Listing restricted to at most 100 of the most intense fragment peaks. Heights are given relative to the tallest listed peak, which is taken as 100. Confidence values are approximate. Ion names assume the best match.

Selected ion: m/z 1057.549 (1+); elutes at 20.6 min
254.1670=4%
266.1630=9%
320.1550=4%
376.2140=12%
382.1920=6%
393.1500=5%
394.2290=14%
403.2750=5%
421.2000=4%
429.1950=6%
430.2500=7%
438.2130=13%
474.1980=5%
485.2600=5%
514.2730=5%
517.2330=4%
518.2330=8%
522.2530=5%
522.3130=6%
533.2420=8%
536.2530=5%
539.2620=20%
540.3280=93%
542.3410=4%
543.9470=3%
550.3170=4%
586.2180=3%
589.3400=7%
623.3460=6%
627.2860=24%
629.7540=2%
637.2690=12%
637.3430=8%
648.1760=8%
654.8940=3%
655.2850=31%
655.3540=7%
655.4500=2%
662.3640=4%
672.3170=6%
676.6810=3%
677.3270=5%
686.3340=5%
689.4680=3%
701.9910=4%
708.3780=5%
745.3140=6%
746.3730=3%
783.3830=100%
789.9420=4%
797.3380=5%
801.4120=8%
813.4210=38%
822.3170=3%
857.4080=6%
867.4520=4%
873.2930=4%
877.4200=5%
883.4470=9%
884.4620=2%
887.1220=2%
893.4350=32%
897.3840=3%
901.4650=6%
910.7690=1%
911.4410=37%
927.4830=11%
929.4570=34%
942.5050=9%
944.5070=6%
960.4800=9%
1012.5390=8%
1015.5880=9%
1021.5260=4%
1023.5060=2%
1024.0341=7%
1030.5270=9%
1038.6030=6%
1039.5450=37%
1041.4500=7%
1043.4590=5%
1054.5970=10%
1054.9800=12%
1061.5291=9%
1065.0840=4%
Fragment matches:
540.3280 → y4
655.3540 → y5 +D
813.4210 → y7 +TG
518.2330 → b5
655.2850 → b6 +H
783.3830 → b7 +K
911.4410 → b8 +Q
522.3130 → y4-H2O
637.3430 → y5-H2O
637.2690 → b6-H2O
893.4350 → b8-H2O
627.2860 → a6
883.4470 → a8
1039.5450 → parent-H2O
266.1630 → internal HK
438.2130 → internal GDHK
884.4620 → a8 isotope
Proposed peptides:
1. PFTGDHKQK (99%)
Mods: none
Monoisotopic mass: 1056.5352 Da
Intensity explained: 53%
Bonds covered: 6 of 8
Organism: Homo sapiens
Order not fixed by the main ion series: P1-F2, T3-G4

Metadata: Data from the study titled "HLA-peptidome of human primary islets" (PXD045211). The analysed material came from Homo sapiens. Islets lysed by bead beating in IGEPAL buffer; HLA-I complexes immunoprecipitated with W6/32 beads, peptides acid-eluted, 5 kDa filtered, C18 cleaned; nanoElute Aurora C18 60 min gradient on timsTOF SCP, DDA-PASEF. Sample details: material: pancreatic islets; clinical group: non-diabetic donor; treatment: none (untreated); extract: HLA class I-bound peptides (W6/32 immunoprecipitation). Was there a digestion step? No, the peptides were measured without protease treatment. Mass spectrometer: timsTOF SCP.